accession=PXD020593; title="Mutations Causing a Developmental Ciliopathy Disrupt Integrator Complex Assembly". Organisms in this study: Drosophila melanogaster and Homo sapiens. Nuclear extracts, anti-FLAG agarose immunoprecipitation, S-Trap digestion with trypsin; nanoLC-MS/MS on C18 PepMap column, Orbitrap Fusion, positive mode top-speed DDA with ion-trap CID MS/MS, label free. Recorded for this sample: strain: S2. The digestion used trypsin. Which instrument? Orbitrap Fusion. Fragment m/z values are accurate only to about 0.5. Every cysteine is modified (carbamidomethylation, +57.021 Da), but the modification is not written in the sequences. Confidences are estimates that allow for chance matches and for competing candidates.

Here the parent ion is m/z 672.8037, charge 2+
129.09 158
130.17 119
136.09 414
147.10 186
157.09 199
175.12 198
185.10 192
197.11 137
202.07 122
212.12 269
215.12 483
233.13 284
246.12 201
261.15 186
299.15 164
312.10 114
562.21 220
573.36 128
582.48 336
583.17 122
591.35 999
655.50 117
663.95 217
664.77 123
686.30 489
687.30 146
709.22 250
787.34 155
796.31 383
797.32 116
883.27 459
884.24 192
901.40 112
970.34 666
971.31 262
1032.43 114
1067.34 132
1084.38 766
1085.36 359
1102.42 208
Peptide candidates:
1. YPNSSSFCINR - 99%
Mods: only the fixed ones | Elemental formula: C57H85N17O19S | Theoretical neutral mass: 1343.5928 Da | Precursor error: +0.0 ppm | Intensity explained: 56% | Cleavages seen: 8 of 10 | Source protein: Large proline-rich protein BAG6 (clone 2.45, B7Z0D3) | Location: 140-150 | Protein's organism: Drosophila melanogaster | Stretches of unproven order: C8-N10
Annotation: 157.09 = y1-H2O, 175.12 = y1, 233.13 = a2, 261.15 = b2, 562.21 = y4, 591.35 = y10 2+, 663.95 = precursor-H2O 2+, 709.22 = y5, 796.31 = y6, 797.32 = y6 13C, 883.27 = y7, 884.24 = y7 13C, 970.34 = y8, 971.31 = y8 13C, 1067.34 = y9-NH3, 1084.38 = y9, 1085.36 = y9 13C